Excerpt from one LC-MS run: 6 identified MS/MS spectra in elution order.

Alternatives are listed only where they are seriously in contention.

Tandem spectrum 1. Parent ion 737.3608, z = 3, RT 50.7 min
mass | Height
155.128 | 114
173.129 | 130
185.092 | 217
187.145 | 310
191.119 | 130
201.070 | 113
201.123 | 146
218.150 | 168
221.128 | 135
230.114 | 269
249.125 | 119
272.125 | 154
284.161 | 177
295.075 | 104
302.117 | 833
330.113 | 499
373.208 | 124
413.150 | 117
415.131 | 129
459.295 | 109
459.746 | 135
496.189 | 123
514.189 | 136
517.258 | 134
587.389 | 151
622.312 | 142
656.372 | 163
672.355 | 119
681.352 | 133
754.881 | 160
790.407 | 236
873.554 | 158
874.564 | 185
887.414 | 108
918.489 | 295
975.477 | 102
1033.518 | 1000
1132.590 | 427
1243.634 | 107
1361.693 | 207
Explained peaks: 201.123 -> y2-17, 218.150 -> y2, 221.128 -> internal FT-28, 230.114 -> internal TQ, 249.125 -> internal FT, 302.117 -> a2, 330.113 -> b2, 373.208 -> internal TTVA, 413.150 -> b3-18, 459.295 -> y5, 459.746 -> y9^2+, 517.258 -> y10^2+, 587.389 -> y6, 622.312 -> y12-17^2+, 681.352 -> y13^2+, 754.881 -> y14^2+, 790.407 -> y15^2+, 918.489 -> y9, 1033.518 -> y10, 1132.590 -> y11, 1243.634 -> y12-17, 1361.693 -> y13
Hits: {"TC[+125.0477]TTVAFTQVN[+0.9840]SEDKGALAK": "90%"}

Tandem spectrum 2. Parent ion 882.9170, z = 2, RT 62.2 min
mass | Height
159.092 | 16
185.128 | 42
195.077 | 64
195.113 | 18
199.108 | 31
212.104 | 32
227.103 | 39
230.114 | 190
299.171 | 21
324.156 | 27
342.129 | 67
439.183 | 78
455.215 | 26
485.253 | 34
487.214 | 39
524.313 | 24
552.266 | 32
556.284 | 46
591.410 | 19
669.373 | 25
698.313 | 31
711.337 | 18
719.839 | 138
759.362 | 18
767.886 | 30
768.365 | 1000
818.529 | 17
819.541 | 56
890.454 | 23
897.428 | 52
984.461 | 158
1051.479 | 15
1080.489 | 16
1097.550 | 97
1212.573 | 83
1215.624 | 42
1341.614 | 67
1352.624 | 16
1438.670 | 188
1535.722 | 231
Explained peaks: 159.092 -> immonium W, 185.128 -> y1, 195.113 -> internal PP, 199.108 -> internal PE-28, 212.104 -> b2-18, 227.103 -> internal PE, 230.114 -> b2, 299.171 -> y2, 324.156 -> internal PPE, 342.129 -> internal PED, 439.183 -> internal PPED, 455.215 -> internal PEDI, 485.253 -> y3, 552.266 -> internal PPEDI, 556.284 -> y4, 669.373 -> y5, 719.839 -> y11^2+, 759.362 -> y12-18^2+, 768.365 -> y12^2+, 897.428 -> y6, 984.461 -> y7, 1097.550 -> y8, 1212.573 -> y9, 1341.614 -> y10, 1438.670 -> y11, 1535.722 -> y12
Hits: {"TQPPEDISC[+125.0477]IAWNR[+10.0083]": "90%"}

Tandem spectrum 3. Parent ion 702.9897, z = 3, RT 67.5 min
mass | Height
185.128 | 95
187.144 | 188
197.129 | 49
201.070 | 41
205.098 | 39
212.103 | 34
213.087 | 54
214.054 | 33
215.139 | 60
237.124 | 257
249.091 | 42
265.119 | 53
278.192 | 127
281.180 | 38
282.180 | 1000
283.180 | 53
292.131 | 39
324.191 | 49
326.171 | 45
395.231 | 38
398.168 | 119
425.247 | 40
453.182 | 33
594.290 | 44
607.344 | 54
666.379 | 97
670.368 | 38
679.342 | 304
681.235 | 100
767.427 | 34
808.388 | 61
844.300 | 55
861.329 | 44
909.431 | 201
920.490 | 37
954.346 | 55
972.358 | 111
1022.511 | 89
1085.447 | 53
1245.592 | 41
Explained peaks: 185.128 -> y1, 187.144 -> internal LT-28, 197.129 -> internal LT-18, 205.098 -> internal GF, 212.103 -> internal PN, 213.087 -> internal DP, 215.139 -> internal LT, 249.091 -> b2, 282.180 -> y2, 292.131 -> internal YQ, 398.168 -> internal PNAD, 453.182 -> b4, 679.342 -> y6, 681.235 -> b5, 808.388 -> y7, 844.300 -> b6, 909.431 -> y8, 954.346 -> b7-18, 972.358 -> b7, 1022.511 -> y9, 1085.447 -> b8
Hits: {"TM[+15.9949]GFC[+125.0477]YQILTEPNADPR[+10.0083]": "90%"}

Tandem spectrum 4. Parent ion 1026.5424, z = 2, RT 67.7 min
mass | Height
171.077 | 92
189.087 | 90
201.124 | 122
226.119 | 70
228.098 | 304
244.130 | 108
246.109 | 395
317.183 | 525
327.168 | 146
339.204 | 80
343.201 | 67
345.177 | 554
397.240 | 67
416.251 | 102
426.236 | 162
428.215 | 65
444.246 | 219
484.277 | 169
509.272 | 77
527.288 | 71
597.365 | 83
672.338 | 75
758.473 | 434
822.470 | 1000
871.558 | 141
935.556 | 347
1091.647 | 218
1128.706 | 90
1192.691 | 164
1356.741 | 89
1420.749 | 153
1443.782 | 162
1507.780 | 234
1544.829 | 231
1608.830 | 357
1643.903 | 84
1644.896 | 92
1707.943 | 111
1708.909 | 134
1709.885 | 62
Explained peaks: 171.077 -> b2-18, 189.087 -> b2, 201.124 -> internal VT, 226.119 -> internal PQ, 228.098 -> b3-18, 244.130 -> internal SGV, 246.109 -> b3, 317.183 -> a4, 327.168 -> b4-18, 339.204 -> internal LPQ, 345.177 -> b4, 397.240 -> y3, 416.251 -> a5, 426.236 -> b5-18, 444.246 -> b5, 484.277 -> y4, 527.288 -> b6-18, 597.365 -> y5, 672.338 -> internal PQLSM[+15.9949]V, 758.473 -> y7-64, 822.470 -> y7, 871.558 -> y8-64, 935.556 -> y8, 1091.647 -> y10, 1192.691 -> y11, 1420.749 -> y12, 1443.782 -> y13-64, 1507.780 -> y13, 1544.829 -> y14-64, 1608.830 -> y14, 1643.903 -> y15-64, 1644.896 -> y15-64 isotope
Hits: {"TSGVVTSC[+125.0477]TGVLPQLSM[+15.9949]VK[+4.0251]": "90%"}

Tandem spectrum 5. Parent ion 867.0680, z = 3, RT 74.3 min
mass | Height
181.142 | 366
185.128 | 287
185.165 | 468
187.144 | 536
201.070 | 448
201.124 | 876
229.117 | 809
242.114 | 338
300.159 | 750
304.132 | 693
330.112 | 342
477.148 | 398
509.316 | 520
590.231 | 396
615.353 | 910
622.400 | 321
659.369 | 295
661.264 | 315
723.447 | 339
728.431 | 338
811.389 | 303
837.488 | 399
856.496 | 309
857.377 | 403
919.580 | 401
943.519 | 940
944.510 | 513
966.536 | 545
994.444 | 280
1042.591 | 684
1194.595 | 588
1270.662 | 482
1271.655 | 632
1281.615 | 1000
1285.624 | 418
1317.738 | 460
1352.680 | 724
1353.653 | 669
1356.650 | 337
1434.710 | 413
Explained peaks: 181.142 -> y1, 242.114 -> internal SPG, 330.112 -> b2, 477.148 -> b3, 509.316 -> y4, 590.231 -> b4, 622.400 -> y5, 661.264 -> b5, 723.447 -> y6, 837.488 -> y7, 857.377 -> b7-18, 966.536 -> y8, 1194.595 -> y9, 1281.615 -> y10, 1352.680 -> y11
Hits: {"TC[+125.0477]M[+15.9949]IATISPGMASC[+125.0477]ENTLNTLR[+6.0201]": "90%"}

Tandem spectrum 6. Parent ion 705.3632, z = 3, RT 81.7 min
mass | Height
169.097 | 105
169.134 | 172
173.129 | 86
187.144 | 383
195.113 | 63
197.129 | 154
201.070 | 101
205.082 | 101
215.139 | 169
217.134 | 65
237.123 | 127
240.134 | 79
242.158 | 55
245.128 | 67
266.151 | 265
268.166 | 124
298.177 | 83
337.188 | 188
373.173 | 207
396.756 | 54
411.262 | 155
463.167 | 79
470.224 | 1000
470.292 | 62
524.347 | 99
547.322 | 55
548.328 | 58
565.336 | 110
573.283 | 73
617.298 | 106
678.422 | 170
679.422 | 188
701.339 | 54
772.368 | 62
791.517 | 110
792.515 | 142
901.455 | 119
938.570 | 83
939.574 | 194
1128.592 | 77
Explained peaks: 187.144 -> a2, 197.129 -> b2-18, 215.139 -> b2, 242.158 -> y2, 268.166 -> b3-18, 463.167 -> internal AYC[+125.0477], 573.283 -> y5, 701.339 -> y6, 772.368 -> b6-18, 901.455 -> y8, 1128.592 -> y10
Hits: {"TLAYC[+125.0477]IPVVQSLQAMESK[+8.0142]": "85%"}

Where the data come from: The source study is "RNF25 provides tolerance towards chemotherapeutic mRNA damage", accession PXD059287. The sample was taken from Homo sapiens. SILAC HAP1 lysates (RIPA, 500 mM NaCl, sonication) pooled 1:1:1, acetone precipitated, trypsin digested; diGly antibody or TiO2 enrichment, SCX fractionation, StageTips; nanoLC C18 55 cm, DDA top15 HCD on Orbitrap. Enzyme used for proteolysis: trypsin. The peptide ions were fragmented by HCD; the mass spectrometer was Q Exactive Plus.